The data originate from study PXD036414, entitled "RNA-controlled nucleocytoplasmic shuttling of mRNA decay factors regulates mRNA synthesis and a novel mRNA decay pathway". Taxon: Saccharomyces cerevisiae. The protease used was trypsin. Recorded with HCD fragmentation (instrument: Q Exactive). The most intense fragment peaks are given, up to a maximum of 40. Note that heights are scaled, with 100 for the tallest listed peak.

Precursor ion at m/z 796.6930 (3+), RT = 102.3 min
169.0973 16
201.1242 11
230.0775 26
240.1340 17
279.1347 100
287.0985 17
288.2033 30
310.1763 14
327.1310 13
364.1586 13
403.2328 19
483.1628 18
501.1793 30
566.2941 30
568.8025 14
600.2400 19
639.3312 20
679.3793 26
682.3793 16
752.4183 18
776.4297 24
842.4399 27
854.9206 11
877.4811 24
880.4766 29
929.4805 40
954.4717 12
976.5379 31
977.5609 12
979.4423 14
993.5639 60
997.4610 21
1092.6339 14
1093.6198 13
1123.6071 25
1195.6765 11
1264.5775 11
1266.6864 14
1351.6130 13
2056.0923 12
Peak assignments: b2 (230.0775), b3 (287.0985), y2 (288.2033), y3 (403.2328), y4 (566.2941), y5 (679.3793), y6 (842.4399), y7 (929.4805), y10 (1264.5775), y11 (1351.6130)
Interpretation: NDGLTFAC[+57.0215]GTSN[+0.9840]GYSYIYDLR
Estimated probability: 0.85
Also possible: other 0.15
Mods: carbamidomethylation on C8 and deamidation on N12
Formula: C104H150N26O37S
From protein: Ribosome biogenesis protein ENP2 (ENP2, P48234)
Location: 238-258
Taxon: Saccharomyces cerevisiae